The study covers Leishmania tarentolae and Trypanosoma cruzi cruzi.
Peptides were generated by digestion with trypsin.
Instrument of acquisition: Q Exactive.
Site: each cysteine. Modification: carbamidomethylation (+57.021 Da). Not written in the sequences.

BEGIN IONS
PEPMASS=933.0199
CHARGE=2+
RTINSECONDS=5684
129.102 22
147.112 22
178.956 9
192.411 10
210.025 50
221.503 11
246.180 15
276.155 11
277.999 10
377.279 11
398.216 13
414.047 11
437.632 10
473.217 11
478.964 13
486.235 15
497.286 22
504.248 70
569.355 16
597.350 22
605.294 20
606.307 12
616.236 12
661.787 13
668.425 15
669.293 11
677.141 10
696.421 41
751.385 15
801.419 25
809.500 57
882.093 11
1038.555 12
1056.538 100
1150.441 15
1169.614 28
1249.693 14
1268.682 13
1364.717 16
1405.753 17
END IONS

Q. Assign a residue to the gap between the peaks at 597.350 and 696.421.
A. Difference 99.071, in line with valine (V) (residue mass 99.068).

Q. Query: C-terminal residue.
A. Lysine (K)

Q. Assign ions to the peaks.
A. 147.11 -> y1, 276.16 -> y2, 504.25 -> y4, 605.29 -> y5, 801.42 -> y7, 1056.54 -> y10, 1169.61 -> y11, 1268.68 -> y12, 1405.75 -> y13, 597.35 -> b5, 696.42 -> b6, 809.50 -> b7, 129.10 -> y1-H2O, 486.24 -> y4-H2O, 569.36 -> a5, 668.43 -> a6, 398.22 -> internal LFH, 497.29 -> internal LFHV

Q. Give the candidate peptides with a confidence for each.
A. AKLFHVIPGTPVTPMEK
P(correct): 99%

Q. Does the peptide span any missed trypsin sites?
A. 1; cleavage was missed after K2.